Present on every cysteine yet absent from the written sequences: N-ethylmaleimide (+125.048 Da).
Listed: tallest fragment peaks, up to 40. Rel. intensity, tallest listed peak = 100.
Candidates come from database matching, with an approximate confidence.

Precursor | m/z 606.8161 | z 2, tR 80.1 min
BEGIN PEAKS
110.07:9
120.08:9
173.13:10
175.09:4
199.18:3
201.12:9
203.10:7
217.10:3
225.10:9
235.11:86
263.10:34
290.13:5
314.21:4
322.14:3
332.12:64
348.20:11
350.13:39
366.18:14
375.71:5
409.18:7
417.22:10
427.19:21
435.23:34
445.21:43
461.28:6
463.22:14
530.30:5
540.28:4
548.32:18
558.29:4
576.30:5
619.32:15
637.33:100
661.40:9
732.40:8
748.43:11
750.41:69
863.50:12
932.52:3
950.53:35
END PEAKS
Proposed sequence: DFSILPLHSPS, probability 99%
Monoisotopic mass: 1211.6186 Da; Precursor error: -0.8 ppm; Explained intensity: 90%; Cleavage: one end was not made by the enzyme; Order taken from the database: D1-F2, P10-S11
Peaks accounted for:
BEGIN PEAKS
110.07:9 [Imm-H]
120.08:9 [Imm-F]
173.13:10 [SI-CO internal]
175.09:4 [none]
199.18:3 [none]
201.12:9 [SI internal]
203.10:7 [y2]
217.10:3 [none]
225.10:9 [HS internal]
235.11:86 [a2]
263.10:34 [b2]
290.13:5 [y3]
314.21:4 [SIL internal]
322.14:3 [a3]
332.12:64 [b3-H2O]
348.20:11 [PLH internal]
350.13:39 [b3]
366.18:14 [none]
375.71:5 [y7²⁺]
409.18:7 [y4-H2O]
417.22:10 [none]
427.19:21 [y4]
435.23:34 [PLHS internal]
445.21:43 [b4-H2O]
461.28:6 [LPLH internal]
463.22:14 [b4]
530.30:5 [none]
540.28:4 [y5]
548.32:18 [none]
558.29:4 [b5-H2O]
576.30:5 [b5]
619.32:15 [y6-H2O]
637.33:100 [y6]
661.40:9 [none]
732.40:8 [y7-H2O]
748.43:11 [none]
750.41:69 [y7]
863.50:12 [y8]
932.52:3 [y9-H2O]
950.53:35 [y9]
END PEAKS

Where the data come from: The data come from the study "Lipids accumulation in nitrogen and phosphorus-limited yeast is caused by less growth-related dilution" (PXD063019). Species listed for the study: Yarrowia lipolytica and Rhodotorula toruloides. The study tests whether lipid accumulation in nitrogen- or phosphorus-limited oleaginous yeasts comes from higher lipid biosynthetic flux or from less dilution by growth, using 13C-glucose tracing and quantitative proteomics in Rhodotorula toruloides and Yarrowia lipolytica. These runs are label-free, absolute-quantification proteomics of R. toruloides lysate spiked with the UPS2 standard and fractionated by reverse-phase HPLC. Conditions of this sample: strain: IFO0880; material: cells; method: label-free data-dependent acquisition, Orbitrap Fusion Lumos. Digestion: trypsin. Ion dissociation was performed by HCD.